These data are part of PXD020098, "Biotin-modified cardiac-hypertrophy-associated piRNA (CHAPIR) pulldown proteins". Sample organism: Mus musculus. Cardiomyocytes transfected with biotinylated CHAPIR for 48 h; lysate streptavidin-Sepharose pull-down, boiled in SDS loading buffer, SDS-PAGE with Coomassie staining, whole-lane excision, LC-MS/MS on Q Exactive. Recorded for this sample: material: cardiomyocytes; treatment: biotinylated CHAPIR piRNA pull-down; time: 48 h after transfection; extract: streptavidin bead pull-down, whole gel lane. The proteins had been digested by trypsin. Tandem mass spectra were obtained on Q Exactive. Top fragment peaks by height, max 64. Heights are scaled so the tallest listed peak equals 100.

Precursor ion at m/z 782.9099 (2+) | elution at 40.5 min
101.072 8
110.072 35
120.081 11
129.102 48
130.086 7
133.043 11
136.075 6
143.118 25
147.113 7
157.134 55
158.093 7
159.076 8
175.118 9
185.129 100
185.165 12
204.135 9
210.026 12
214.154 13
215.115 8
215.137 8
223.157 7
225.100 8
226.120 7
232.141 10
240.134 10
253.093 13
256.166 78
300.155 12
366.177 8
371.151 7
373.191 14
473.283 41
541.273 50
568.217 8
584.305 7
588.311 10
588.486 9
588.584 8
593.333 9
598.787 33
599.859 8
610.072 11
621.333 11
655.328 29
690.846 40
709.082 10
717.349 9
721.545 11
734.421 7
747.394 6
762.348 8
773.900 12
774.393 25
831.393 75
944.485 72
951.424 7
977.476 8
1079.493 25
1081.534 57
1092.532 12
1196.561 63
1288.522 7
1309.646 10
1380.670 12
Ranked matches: none found
Measured neutral mass: 1563.805 Da